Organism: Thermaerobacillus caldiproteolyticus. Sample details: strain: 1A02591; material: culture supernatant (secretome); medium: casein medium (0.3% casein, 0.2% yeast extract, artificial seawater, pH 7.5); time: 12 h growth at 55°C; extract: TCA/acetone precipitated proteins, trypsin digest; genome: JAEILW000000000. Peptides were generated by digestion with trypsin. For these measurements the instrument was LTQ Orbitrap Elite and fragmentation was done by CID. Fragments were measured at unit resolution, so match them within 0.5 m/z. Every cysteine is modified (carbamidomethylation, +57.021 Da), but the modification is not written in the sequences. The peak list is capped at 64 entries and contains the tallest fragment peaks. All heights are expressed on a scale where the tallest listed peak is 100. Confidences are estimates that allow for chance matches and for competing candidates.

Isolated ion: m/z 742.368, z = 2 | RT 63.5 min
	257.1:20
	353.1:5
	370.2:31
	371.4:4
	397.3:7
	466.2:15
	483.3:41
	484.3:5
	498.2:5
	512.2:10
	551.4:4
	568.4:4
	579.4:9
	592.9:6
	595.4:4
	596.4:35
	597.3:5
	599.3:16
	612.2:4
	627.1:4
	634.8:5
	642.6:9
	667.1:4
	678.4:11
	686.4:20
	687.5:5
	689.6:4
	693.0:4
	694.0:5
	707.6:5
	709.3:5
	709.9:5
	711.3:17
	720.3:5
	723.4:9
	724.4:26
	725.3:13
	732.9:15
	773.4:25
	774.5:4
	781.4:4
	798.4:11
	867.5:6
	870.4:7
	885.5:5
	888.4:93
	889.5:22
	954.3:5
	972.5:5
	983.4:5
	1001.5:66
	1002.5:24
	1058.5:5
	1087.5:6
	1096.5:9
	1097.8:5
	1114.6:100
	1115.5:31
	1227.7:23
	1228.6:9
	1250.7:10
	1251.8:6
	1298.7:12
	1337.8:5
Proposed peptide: NAAILIDSSSDYSK - 0.99
Modified residues: none | Source protein: Branched-chain amino acid transport system substrate-binding protein (HNR31_002564, A0A7V9Z872) | Stretches of unproven order: N1-A2, S13-K14
Peak labels: 397.3 y3, 512.2 y4, 599.3 y5, 686.4 y6, 773.4 y7, 888.4 y8, 1001.5 y9, 1114.6 y10, 1227.7 y11, 1298.7 y12, 257.1 b3, 370.2 b4, 483.3 b5, 596.4 b6, 711.3 b7, 798.4 b8, 885.5 b9, 972.5 b10, 1087.5 b11, 1250.7 b12, 870.4 y8-H2O, 983.4 y9-H2O, 1096.5 y10-H2O, 353.1 b4-NH3, 466.2 b5-NH3, 579.4 b6-NH3, 781.4 b8-NH3, 867.5 b9-H2O, 568.4 a6, 371.4 b4 iso1, 484.3 b5 iso1, 597.3 b6 iso1, 687.5 y6 iso1, 774.5 y7 iso1, 889.5 y8 iso1, 1002.5 y9 iso1, 1115.5 y10 iso1, 1228.6 y11 iso1, 1251.8 b12 iso1